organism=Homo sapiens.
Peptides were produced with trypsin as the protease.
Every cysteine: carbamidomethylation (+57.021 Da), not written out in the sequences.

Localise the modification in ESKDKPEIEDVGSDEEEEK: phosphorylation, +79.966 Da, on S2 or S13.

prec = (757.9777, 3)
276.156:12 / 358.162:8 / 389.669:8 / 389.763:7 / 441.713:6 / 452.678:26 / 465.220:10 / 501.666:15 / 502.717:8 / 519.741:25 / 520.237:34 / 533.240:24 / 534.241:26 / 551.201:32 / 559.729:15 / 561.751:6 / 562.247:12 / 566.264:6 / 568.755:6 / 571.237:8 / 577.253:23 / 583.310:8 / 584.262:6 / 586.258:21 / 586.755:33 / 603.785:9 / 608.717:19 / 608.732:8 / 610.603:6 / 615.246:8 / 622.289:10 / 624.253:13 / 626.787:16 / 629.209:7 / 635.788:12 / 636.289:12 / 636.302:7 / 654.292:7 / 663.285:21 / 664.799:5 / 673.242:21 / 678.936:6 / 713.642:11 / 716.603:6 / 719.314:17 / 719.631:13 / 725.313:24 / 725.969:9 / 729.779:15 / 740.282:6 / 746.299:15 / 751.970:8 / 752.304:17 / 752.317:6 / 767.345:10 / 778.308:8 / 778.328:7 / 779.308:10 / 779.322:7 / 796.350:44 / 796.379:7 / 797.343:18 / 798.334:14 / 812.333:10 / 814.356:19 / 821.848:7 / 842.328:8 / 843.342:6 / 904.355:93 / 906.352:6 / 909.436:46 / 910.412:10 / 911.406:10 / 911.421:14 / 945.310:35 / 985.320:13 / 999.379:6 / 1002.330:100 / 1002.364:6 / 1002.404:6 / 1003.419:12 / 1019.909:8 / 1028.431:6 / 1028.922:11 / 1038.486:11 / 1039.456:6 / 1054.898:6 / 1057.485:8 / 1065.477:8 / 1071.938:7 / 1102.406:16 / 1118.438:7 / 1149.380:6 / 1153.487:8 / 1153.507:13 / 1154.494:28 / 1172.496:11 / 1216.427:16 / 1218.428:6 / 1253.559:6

The modified residue is S13: ESKDKPEIEDVGS(+79.97)DEEEEK. The fragment evidence, y(9)(2+) at 551.201, y(7) at 945.310 and y(8) at 1002.330, agrees with S13 but not with S2.

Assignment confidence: 90%
Assigned peaks:
276.156,y(2)
358.162,int(IED)
452.678,y(8)-H3PO4(2+)
501.666,y(8)(2+)
534.241,y(4)
551.201,y(9)(2+)
559.729,y(10)-H3PO4(2+)
608.717,y(10)(2+)
624.253,y(11)-H3PO4(2+)
663.285,y(5)
673.242,y(11)(2+)
729.779,y(12)(2+)
752.304,parent-NH3(3+)
778.308,y(6)
796.379,b(7)-H2O
904.355,y(8)-H3PO4
945.310,y(7)
1002.330,y(8)
1003.419,y(9)-H3PO4
1019.909,y(17)-NH3(2+)
1028.431,y(17)(2+)
1054.898,b(18)-NH3(2+)
1118.438,y(10)-H3PO4
1216.427,y(10)